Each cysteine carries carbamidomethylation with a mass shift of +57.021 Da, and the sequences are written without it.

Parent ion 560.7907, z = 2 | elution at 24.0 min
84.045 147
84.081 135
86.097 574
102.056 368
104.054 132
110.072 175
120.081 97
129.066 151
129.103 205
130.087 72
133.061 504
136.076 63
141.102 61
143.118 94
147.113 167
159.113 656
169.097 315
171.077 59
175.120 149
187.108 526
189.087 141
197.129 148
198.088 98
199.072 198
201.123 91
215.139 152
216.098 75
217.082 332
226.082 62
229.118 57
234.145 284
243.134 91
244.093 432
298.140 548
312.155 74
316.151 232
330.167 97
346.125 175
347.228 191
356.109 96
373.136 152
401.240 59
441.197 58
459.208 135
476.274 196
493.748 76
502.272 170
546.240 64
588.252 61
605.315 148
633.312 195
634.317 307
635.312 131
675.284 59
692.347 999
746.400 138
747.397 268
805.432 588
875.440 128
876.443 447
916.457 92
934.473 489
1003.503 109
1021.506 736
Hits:
#1 VSEISEELSK, firm, 99%
Modified residues: none | Formula: C47H81N11O20 | Error: +0.8 ppm | Bond coverage: 9 of 9 | Protein: Adenylate kinase (adk, Q7N0P5) | Protein positions: 202-211 | Precursor neutral mass: 1119.567 Da | Residues whose order the peaks leave open: none
Peak identities:
84.045 immonium E-18
84.081 immonium K-17
86.097 immonium L/I
102.056 immonium E
129.103 y1-18
130.087 y1-17
147.113 y1
159.113 a2
169.097 b2-18
187.108 b2
189.087 int SE-28
199.072 int SE-18
201.123 int IS
215.139 int EI-28
217.082 int SE
234.145 y2
243.134 int EI
298.140 b3-18
312.155 int SEI-18
316.151 b3
330.167 int SEI
346.125 int SEE
347.228 y3
459.208 int EISE
476.274 y4
605.315 y5
692.347 y6
805.432 y7
916.457 y8-18
934.473 y8
1003.503 y9-18
1021.506 y9

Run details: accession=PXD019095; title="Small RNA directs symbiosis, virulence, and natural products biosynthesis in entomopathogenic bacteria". Derived from Photorhabdus laumondii. Enzyme: trypsin. The instrument in this experiment was Q Exactive.